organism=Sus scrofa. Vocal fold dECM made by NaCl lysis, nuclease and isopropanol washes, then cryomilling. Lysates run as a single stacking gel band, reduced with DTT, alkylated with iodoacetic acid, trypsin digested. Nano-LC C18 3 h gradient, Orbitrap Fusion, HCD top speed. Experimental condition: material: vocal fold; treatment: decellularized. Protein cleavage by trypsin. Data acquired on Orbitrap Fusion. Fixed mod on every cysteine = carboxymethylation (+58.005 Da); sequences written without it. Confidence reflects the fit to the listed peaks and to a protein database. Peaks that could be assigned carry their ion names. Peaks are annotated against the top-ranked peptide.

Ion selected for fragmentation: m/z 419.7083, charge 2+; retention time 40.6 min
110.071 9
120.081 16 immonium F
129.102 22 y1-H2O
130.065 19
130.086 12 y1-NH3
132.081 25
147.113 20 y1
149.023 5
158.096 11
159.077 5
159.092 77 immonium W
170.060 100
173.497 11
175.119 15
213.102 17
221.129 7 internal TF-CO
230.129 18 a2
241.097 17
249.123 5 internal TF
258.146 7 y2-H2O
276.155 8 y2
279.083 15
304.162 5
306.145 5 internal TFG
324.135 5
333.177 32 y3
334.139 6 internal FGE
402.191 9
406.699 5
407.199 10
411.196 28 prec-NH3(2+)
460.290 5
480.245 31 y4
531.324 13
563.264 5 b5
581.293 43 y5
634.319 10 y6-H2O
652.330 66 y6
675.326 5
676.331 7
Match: WATFGEK [near certain]
Formula: C40H55N9O11
Intensity explained: 57%
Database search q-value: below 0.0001
Precursor neutral mass: 837.402 Da
Residues whose order the peaks leave open: none